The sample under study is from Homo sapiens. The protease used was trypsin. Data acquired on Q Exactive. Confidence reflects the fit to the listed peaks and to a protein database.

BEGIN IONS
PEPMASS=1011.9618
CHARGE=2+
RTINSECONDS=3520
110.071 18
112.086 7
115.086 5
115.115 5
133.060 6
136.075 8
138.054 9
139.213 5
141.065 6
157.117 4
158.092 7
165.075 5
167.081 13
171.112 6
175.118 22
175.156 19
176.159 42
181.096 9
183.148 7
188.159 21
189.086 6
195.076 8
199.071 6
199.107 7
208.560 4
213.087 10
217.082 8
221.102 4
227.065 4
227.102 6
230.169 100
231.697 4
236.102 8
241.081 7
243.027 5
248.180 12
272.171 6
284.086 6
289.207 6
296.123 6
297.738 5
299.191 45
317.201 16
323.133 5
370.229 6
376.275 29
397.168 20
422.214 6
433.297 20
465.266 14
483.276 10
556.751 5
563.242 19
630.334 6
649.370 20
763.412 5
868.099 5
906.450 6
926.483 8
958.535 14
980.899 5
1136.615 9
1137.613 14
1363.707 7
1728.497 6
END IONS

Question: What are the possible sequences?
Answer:
1) [+229.1629]-S[+79.9663]PS[+79.9663]PEPIYNSEGK[+229.1629]	almost certain

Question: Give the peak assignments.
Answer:
mz,ion
230.169,cleaved tag
376.275,y1
433.297,y2
649.370,y4
397.168,b1
563.242,b3-H3PO4
1136.615,y8
136.075,Imm-Y
926.483,y6
763.412,y5

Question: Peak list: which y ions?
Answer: y1, y2, y4, y5, y6 and y8.

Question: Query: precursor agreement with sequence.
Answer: Calculation gives m/z 1011.9650, hence an error of -3.1 ppm.

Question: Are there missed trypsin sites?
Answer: No missed sites.